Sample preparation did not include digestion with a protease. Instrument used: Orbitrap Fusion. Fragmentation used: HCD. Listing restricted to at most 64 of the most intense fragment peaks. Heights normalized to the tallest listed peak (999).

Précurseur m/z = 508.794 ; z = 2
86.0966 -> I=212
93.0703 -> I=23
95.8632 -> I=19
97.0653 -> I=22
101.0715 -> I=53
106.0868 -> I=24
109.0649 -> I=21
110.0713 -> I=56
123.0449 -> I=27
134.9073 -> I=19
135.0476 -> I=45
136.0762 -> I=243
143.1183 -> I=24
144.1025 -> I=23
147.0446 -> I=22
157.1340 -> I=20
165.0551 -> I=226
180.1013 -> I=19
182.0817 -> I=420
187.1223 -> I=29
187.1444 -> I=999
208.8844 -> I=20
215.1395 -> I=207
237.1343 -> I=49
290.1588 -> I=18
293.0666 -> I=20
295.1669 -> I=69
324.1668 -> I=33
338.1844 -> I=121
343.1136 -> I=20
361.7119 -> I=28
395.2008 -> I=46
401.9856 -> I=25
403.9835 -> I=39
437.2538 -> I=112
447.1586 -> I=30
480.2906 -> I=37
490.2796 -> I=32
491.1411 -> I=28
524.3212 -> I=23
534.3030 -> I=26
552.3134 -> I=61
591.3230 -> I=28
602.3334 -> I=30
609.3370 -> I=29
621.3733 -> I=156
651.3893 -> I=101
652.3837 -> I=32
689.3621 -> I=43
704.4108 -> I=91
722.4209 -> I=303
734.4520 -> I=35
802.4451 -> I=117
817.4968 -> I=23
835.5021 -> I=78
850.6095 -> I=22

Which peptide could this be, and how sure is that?
TLLSHVALY (0.99)

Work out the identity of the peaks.
187.1444 → a2
182.0817 → y1
722.4209 → b7
136.0762 → immonium Y
86.0966 → immonium L/I
215.1395 → b2
338.1844 → LSH internal
802.4451 → y7
437.2538 → LSHV internal
651.3893 → b6
704.4108 → b7-H2O
835.5021 → b8
295.1669 → y2
552.3134 → b5
110.0713 → immonium H
237.1343 → HV internal
689.3621 → y6
324.1668 → SHV internal
602.3334 → y5
361.7119 → b7^2
534.3030 → b5-H2O
817.4968 → b8-H2O
524.3212 → a5

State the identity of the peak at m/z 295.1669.
The identity of the m/z 295.1669 peak is y2: the last 2 residues (LY), charge 1+.

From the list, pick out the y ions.
y1, y2, y5, y6 and y7.

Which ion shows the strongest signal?
m/z 187.1444, ion a2, the first 2 residues (TL), charge 1+, minus CO.